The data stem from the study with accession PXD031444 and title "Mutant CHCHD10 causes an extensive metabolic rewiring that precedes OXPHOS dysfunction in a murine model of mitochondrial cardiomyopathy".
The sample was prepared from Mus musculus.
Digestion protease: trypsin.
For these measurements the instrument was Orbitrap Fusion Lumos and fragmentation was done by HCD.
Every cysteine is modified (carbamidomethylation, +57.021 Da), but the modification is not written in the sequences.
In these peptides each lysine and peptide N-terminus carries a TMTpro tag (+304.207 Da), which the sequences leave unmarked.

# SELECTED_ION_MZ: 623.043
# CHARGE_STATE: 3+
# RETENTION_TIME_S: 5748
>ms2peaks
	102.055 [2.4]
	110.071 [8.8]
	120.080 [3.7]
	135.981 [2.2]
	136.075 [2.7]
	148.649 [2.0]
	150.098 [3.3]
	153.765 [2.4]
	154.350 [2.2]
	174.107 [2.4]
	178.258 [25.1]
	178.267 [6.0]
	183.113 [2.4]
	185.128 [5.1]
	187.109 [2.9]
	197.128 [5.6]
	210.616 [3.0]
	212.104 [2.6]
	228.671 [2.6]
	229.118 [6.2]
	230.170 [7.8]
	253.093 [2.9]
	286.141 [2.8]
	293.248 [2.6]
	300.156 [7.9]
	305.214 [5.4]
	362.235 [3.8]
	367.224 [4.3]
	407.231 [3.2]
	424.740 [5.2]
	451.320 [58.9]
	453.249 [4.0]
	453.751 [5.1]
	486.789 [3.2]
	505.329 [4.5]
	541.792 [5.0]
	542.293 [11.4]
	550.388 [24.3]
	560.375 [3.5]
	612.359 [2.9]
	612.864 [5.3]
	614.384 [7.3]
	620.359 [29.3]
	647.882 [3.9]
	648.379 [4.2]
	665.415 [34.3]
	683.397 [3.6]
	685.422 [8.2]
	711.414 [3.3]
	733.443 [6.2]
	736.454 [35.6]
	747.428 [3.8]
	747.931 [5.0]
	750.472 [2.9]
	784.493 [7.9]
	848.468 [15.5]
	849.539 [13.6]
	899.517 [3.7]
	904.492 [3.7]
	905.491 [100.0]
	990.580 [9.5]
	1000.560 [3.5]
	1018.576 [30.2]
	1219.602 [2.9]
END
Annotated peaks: y1 +K = 451.320 | y2 +V = 550.388 | y3 +D = 665.415 | y4 +A = 736.454 | y5 +I = 849.539 | b2 +SL = 505.329 | b3 +D = 620.359 | b4 +L = 733.443 | b5 +D = 848.468 | b6 +G = 905.491 | b7 +I = 1018.576 | b7-H2O = 1000.560 | a7 = 990.580 | int(IA) = 185.128 | int(LD) = 229.118 | int(LDG) = 286.141 | int(IAD) = 300.156 | cleaved tag = 305.214
Best candidate: SLDLDGIIADVK - 99%
Mods: only the fixed ones
Formula: C71[13C]14H145N15[15N]4O26
Intensity explained: 65%
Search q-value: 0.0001
Protein's organism: Mus musculus
Observed mass: 1866.107 Da